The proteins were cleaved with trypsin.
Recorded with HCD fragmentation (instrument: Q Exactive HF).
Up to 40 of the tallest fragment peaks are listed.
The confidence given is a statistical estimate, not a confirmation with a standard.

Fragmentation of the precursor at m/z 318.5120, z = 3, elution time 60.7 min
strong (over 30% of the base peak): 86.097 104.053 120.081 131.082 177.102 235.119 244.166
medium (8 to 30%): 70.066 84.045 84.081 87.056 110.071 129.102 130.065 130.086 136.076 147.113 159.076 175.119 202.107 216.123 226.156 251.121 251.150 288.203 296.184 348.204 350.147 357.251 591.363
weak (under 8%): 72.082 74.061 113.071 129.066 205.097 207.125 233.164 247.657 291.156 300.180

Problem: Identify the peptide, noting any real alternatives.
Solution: SAGFPHLPK [confident]

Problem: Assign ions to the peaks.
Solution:
| m/z | ion |
|---|---|
| 70.066 | imm. P |
| 74.061 | y(1)^2 |
| 84.081 | imm. K-NH3 |
| 86.097 | imm. L/I |
| 110.071 | imm. H |
| 120.081 | imm. F |
| 129.066 | int. AG |
| 129.102 | y(1)-H2O |
| 130.086 | y(1)-NH3 |
| 131.082 | a(2) |
| 147.113 | y(1) |
| 159.076 | b(2) |
| 177.102 | int. GF-CO |
| 205.097 | int. GF |
| 207.125 | int. PH-CO |
| 226.156 | y(2)-H2O |
| 235.119 | int. PH |
| 244.166 | y(2) |
| 247.657 | y(4)^2 |
| 251.150 | int. HL |
| 296.184 | y(5)^2 |
| 348.204 | int. PHL |
| 357.251 | y(3) |
| 591.363 | y(5) |

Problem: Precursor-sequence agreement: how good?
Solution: Since the calculated m/z is 318.5116, the error works out to +1.2 ppm.

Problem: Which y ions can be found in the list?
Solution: y1, y2, y3, y4 and y5.